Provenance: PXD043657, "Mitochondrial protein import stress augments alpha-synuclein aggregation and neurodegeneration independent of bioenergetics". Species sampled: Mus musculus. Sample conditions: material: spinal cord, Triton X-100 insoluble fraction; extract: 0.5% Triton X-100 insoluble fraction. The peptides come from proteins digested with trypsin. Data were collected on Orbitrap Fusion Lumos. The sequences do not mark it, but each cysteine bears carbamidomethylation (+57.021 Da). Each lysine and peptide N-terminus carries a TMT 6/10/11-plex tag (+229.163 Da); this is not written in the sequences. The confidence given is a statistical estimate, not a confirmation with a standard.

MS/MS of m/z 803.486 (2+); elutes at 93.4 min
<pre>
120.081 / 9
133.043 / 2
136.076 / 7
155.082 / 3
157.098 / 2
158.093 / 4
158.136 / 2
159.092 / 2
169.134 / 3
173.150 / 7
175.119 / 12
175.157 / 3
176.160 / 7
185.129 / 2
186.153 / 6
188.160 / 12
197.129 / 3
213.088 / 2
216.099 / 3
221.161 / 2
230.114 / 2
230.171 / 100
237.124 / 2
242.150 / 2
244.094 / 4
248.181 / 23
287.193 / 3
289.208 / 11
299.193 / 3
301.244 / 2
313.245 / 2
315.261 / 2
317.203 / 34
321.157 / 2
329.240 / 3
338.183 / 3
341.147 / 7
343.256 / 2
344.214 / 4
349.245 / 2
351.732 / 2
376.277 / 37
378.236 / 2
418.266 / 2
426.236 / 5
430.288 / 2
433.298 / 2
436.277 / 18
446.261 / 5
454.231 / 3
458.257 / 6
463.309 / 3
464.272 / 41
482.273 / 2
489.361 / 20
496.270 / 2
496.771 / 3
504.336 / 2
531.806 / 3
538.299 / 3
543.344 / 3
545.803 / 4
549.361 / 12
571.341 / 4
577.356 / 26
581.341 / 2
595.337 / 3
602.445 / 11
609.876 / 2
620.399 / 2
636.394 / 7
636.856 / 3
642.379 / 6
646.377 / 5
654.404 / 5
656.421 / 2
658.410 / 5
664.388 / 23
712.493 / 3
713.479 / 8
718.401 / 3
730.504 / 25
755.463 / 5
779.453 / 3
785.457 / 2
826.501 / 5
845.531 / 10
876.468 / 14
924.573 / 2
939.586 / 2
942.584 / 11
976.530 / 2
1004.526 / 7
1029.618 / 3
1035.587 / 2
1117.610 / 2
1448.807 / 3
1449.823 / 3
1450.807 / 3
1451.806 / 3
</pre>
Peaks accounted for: 376.277 = y1 +K; 489.361 = y2 +L; 602.445 = y3 +I; 730.504 = y4 +Q; 845.531 = y5 +N[Deamidated]; 942.584 = y6 +P; 1029.618 = y7 +S; 317.203 = b1 +S; 464.272 = b2 +F; 577.356 = b3 +L; 664.388 = b4 +S; 876.468 = b6 +PN[Deamidated]; 1004.526 = b7 +Q; 1117.610 = b8 +I; 712.493 = y4-H2O; 713.479 = y4-NH3; 446.261 = b2-H2O; 646.377 = b4-H2O; 289.208 = a1; 436.277 = a2; 549.361 = a3; 636.394 = a4; 976.530 = a7; 213.088 = internal PN[Deamidated]; 216.099 = internal N[Deamidated]Q-CO; 242.150 = internal QI; 244.094 = internal N[Deamidated]Q; 341.147 = internal PN[Deamidated]Q; 454.231 = internal PN[Deamidated]QI; 120.081 = imm F; 230.171 = tag ion
Top hit: SFLSPN[Deamidated]QILK
Estimated probability: 99%
Modifications: deamidation on N6; Share of listed intensity explained: 65%; Backbone bonds with an ion: 9 of 9; Source protein: ATP synthase peripheral stalk subunit OSCP, mitochondrial (Atp5po, Q9DB20); Taxon: Mus musculus; Order not shown by the fragments: none